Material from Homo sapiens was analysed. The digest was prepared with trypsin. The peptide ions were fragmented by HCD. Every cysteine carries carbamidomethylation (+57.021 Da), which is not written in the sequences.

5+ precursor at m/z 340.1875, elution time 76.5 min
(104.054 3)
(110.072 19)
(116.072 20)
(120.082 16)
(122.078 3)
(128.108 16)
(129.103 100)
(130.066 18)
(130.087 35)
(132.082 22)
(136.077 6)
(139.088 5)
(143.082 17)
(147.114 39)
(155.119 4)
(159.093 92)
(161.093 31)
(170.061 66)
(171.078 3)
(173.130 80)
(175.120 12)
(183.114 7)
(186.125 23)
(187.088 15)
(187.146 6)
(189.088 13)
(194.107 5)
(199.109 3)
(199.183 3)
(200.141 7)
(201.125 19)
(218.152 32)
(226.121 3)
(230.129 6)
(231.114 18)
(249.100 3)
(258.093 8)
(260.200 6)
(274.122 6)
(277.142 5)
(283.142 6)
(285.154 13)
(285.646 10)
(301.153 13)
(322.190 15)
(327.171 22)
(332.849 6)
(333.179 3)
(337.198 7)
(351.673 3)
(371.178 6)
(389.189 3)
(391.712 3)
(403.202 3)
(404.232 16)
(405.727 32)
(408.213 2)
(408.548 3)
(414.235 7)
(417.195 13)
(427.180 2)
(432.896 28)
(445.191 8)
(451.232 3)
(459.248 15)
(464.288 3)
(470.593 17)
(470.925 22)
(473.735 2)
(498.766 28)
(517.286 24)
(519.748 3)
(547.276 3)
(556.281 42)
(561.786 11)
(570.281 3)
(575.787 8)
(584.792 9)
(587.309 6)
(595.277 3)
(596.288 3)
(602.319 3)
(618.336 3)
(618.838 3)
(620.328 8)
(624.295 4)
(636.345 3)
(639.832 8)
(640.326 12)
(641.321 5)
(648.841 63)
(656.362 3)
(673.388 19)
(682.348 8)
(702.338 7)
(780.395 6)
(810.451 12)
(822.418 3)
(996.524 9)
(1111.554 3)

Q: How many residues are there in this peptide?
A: 14 amino acid residues.

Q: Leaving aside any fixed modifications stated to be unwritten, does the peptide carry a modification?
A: Nope.

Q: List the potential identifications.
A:
#1 VTSLGKDWHRPCLK, very high, 99%

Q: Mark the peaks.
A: 129.103 (y1-H2O+), 159.093 (immonium W), 173.130 (a2+), 648.841 (y10++), 556.281 (y8++), 147.114 (y1+), 130.087 (y1-NH3+), 405.727 (y6++), 161.093 (internal-TS-CO), 432.896 (y10+++), 498.766 (y7++), 517.286 (y4+), 186.125 (internal-GK), 470.925 (y11+++ 13C), 201.125 (b2+), 673.388 (y5+), 110.072 (immonium H), 470.593 (y11+++), 189.088 (internal-TS), 301.153 (internal-GKD), 640.326 (y10-NH3++), 810.451 (y6+), 996.524 (y7+), 258.093 (internal-PC), 639.832 (y10-H2O++), 620.328 (y9++), 183.114 (b2-H2O+), 337.198 (y5++), 414.235 (internal-LGKD), 260.200 (y2+), 332.849 (y7+++), 371.178 (internal-PCL), 656.362 (y5-NH3+), 1111.554 (y8+), 403.202 (y3-NH3+), 595.277 (internal-DWHR), 547.276 (y8-H2O++), 171.078 (internal-TS-H2O)

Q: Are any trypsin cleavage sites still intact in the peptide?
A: 1 missed, following K6.

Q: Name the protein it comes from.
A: Cysteine-rich protein 1 (CRIP1, P50238), residues 17 to 30.

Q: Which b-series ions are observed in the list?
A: b2.

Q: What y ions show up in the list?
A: y1, y2, y4, y5, y6, y7, y8, y9, y10 and y11.